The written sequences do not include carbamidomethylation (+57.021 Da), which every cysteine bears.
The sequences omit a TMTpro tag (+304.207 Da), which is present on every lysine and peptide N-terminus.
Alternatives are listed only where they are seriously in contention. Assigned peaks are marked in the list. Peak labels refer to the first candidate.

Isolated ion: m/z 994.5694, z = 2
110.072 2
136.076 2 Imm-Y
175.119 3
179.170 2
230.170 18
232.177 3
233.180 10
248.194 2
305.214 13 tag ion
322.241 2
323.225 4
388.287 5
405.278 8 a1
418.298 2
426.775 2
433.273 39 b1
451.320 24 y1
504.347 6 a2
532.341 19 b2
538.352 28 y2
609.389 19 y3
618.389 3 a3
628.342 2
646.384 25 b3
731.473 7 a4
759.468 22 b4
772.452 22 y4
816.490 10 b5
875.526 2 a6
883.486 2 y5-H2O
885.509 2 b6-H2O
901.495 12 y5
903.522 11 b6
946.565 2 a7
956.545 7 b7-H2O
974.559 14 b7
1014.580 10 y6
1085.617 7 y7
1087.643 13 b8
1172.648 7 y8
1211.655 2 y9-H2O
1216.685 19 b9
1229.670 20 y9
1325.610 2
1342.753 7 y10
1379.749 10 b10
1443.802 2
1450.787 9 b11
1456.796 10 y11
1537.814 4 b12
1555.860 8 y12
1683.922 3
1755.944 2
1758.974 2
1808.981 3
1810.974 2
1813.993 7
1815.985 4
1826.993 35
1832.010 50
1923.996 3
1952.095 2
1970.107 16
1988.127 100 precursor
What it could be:
- QVNLGSALEYASK (confidence 0.99)
Calculated mass: 1987.1235 Da
Precursor mass error: +0.4 ppm
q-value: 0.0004
Order taken from the database: none

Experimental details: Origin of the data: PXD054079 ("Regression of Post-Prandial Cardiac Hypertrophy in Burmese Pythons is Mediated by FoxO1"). The sample was sourced from Python bivittatus. Recorded for this sample: material: heart ventricle tissue; mixed: pooled feeding timepoints (TMT multiplex). Proteolysis: trypsin. MS used: Q Exactive HF-X. The software merged each recognised isotope cluster into one peak at charge 1.